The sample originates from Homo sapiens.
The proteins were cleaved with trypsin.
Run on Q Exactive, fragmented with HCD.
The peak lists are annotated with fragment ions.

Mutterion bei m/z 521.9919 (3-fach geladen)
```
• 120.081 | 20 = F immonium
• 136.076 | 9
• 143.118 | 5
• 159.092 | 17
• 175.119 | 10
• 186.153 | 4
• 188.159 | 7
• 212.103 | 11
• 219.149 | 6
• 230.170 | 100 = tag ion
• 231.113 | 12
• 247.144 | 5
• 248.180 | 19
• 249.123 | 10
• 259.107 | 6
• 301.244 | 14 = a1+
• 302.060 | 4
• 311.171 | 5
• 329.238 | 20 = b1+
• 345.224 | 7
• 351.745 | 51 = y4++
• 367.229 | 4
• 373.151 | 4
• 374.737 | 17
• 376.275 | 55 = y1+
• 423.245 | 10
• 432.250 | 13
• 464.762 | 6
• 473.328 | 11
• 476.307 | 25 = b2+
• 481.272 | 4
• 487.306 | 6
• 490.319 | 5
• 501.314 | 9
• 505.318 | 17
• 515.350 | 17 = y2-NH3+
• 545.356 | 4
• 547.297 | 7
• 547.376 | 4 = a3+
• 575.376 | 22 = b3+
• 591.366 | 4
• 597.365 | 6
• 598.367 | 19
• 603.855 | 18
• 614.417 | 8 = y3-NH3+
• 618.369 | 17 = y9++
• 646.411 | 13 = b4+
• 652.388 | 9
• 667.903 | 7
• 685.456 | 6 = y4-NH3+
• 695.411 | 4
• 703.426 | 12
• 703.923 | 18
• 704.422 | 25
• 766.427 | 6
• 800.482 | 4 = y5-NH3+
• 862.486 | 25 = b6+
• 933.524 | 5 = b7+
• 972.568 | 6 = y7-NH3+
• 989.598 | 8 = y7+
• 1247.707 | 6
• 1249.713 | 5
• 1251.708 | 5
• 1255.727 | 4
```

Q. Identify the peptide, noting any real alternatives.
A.
1. [+229.1629]-VFVATDAVRK[+229.1629]	99%

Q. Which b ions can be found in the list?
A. b1, b2, b3, b4, b6 and b7.

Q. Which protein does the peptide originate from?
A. GDP-fucose protein O-fucosyltransferase 2 (POFUT2, Q9Y2G5), residues 328 to 337.

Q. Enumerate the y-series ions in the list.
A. y1, y4, y7 and y9.

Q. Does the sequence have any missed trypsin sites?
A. Missed cleavage count: 1; located after R9.